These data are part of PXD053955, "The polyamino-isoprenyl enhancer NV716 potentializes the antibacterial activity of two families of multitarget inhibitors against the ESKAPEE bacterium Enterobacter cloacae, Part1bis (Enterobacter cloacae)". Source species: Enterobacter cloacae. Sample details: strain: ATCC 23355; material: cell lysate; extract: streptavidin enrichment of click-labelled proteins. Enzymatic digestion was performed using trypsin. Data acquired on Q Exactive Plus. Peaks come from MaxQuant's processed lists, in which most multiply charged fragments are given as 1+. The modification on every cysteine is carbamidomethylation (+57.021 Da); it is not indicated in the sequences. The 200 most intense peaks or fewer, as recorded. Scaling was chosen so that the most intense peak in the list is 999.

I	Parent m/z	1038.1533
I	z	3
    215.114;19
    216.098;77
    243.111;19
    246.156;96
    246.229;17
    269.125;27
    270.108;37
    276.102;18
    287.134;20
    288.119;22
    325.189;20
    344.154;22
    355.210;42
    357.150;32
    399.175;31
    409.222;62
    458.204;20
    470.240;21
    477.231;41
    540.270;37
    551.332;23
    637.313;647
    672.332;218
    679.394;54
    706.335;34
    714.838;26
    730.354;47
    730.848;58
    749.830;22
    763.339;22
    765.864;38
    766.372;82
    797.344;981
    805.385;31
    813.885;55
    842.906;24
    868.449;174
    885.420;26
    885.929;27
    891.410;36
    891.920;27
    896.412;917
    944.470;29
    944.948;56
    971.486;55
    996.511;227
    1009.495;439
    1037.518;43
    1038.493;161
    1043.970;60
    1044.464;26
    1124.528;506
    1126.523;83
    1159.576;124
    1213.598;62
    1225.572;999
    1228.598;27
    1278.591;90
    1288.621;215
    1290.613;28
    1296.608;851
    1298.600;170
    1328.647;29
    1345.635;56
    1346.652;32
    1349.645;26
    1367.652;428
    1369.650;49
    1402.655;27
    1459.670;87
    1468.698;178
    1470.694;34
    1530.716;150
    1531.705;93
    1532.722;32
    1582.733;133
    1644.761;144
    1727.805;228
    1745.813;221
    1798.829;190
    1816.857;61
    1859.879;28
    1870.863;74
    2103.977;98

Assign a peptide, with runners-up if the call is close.
TTDPTRPVQYEGGGANTAATDIVCPMYAR
Assignment confidence: very strong

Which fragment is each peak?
{"1225.572": "y(10)", "797.344": "y(6)", "896.412": "y(7)", "1296.608": "y(11)", "637.313": "y(5)", "1124.528": "y(9)", "1009.495": "y(8)", "1367.652": "y(12)", "1727.805": "b(17)-H2O", "996.511": "b(9)", "1745.813": "b(17)", "672.332": "b(6)", "1288.621": "b(11)", "1798.829": "b(18)-H2O", "1468.698": "y(13)", "868.449": "b(8)", "1530.716": "b(15)", "1644.761": "b(16)", "1582.733": "y(14)", "1159.576": "b(10)", "2103.977": "b(21)", "246.156": "y(2)", "1278.591": "y(11)-H2O", "1459.670": "b(14)", "216.098": "internal NT", "1870.863": "b(19)-NH3", "409.222": "y(3)", "1816.857": "b(18)", "1043.970": "b(21)-NH3++", "1345.635": "b(12)", "813.885": "b(16)-H2O++", "679.394": "internal PTRPVQ", "730.354": "b(14)++", "355.210": "internal PTR", "765.864": "b(15)++", "270.108": "internal ATD-H2O", "399.175": "y(6)++", "1290.613": "y(24)-NH3++", "1402.655": "b(13)", "269.125": "internal ANT-H2O", "1044.464": "b(21)-NH3++ isotope", "1349.645": "y(25)++", "551.332": "internal PTRPV", "288.119": "internal ATD", "344.154": "internal GANT", "470.240": "internal DPTR", "325.189": "internal PVQ", "287.134": "internal ANT", "243.111": "internal GAN"}

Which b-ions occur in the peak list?
b6, b8, b9, b10, b11, b12, b13, b14, b15, b16, b17, b18 and b21.

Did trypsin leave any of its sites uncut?
Missed cleavages: none.

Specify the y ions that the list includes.
y2, y3, y5, y6, y7, y8, y9, y10, y11, y12, y13, y14 and y25.

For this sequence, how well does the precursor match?
The calculated m/z equals 1038.1536; accordingly, the error equals -0.3 ppm.